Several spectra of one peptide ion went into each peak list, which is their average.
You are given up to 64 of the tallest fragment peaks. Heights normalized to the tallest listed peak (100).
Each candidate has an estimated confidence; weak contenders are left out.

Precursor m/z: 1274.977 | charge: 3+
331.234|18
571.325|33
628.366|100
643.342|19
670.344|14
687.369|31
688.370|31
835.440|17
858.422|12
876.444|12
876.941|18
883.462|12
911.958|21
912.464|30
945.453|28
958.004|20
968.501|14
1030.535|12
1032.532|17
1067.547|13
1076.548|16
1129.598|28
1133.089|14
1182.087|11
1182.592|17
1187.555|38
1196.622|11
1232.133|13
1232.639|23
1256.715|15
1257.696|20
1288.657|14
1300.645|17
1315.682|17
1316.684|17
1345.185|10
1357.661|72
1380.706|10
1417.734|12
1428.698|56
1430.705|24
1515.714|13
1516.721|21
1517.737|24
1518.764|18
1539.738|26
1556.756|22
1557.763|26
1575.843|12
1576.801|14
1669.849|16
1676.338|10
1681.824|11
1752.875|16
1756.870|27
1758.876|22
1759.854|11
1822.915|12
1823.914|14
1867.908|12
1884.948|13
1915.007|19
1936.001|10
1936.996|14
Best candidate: TSGLLGEQYLALN[Deamidated]VGFEDPELGTAILKDGDTIQDTK
Confidence: 0.35
Could also be: TSGLLGEQ[Deamidated]YLALNVGFEDPELGTAILKDGDTIQDTK, 0.25
Positional isomers that this scan does not fully resolve.
Annotated peaks, taking the likeliest candidate:
| m/z | ion |
|---|---|
| 687.369 | y6-H2O |
| 688.370 | y6-NH3 |
| 958.004 | y18++ |
| 1182.087 | y22++ |
| 1182.592 | y22++ isotope |
| 1417.734 | y13 |
| 1428.698 | y27-H2O++ |
| 1517.737 | b15 |
| 1518.764 | y14 |
| 1557.763 | y15-H2O |
| 1575.843 | y15 |
| 1676.338 | y31++ |
| 1915.007 | y18 |

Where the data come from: Source organism: Escherichia coli. Peptide fragmentation: HCD.